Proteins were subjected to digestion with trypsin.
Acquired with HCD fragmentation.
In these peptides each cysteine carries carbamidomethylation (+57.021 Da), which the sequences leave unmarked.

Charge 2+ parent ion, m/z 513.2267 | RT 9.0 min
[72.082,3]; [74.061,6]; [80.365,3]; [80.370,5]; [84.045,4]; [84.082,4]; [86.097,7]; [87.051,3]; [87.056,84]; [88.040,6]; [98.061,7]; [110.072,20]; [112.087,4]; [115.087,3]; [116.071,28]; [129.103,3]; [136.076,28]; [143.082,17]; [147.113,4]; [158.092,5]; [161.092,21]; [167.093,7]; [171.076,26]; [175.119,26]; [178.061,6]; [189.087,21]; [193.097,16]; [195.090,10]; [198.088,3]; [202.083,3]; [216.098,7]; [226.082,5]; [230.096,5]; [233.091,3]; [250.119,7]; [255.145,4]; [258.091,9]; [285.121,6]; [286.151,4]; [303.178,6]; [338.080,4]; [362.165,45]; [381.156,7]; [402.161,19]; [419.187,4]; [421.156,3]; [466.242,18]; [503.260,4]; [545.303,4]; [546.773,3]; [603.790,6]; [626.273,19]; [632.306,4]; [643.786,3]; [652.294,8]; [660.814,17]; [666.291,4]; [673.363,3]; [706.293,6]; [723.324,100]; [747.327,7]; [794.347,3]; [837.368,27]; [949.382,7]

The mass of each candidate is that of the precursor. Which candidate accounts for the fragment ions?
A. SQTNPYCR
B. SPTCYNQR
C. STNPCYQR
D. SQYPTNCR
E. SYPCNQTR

Option: C; peptide: STNPCYQR. A count of matched b and y ions gives 2 for A, 2 for B, 9 for C, 2 for D and 1 for E.

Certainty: 0.99
Peaks accounted for:
175.119	y1
303.178	y2
466.242	y3
626.273	y4
723.324	y5
362.165	y5(2+)
837.368	y6
419.187	y6(2+)
189.087	b2
158.092	y1-17
286.151	y2-17
706.293	y5-17
171.076	b2-18
285.121	b3-18
161.092	a2
198.088	internal TN-18
216.098	internal TN
230.096	internal PC-28
258.091	internal PC
421.156	internal PCY
74.061	Imm-T
84.045	Imm-Q-17
87.056	Imm-N
112.087	Imm-R-17
136.076	Imm-Y